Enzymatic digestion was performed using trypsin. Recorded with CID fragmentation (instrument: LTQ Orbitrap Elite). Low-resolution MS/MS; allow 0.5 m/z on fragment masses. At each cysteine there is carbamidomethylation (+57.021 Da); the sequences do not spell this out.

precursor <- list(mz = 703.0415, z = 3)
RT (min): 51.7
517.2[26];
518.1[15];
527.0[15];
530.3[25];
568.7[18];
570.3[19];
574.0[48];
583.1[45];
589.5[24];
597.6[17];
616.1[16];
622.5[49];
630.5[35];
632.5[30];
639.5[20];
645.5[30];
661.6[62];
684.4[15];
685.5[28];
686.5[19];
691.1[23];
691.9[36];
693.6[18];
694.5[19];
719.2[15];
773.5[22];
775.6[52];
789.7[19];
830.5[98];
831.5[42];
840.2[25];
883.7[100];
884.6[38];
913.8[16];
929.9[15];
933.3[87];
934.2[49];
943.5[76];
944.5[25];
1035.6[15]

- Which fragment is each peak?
  * 530.3 = y4
* 773.5 = y6 +QD
* 830.5 = y7 +G
* 943.5 = y8 +I
* 597.6 = y10^2 +HI
* 661.6 = y11^2 +K
* 719.2 = y12^2 +D
* 775.6 = y13^2 +L
* 840.2 = y14^2 +E
* 883.7 = y15^2 +S
* 933.3 = y16^2 +V
* 622.5 = y16^3
* 583.1 = b10^2
* 639.5 = b11^2 +I
* 789.7 = b14^2 +GQD
* 574.0 = b10-H2O^2
* 630.5 = b11-H2O^2
* 831.5 = y7 isotope
* 944.5 = y8 isotope

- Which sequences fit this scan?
  EIVSELDKHIIGQDNAK[Acetyl]R [99%]

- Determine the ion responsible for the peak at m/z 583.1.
  m/z 583.1, ion b10^2, the first 10 residues (EIVSELDKHI), charge 2+.

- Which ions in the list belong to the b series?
  b10, b11 and b14.

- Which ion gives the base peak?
  It is y15^2 at m/z 883.7: the last 15 residues (SELDKHIIGQDNAKR), charge 2+.

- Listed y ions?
  y4, y6, y7, y8, y10, y11, y12, y13, y14, y15 and y16.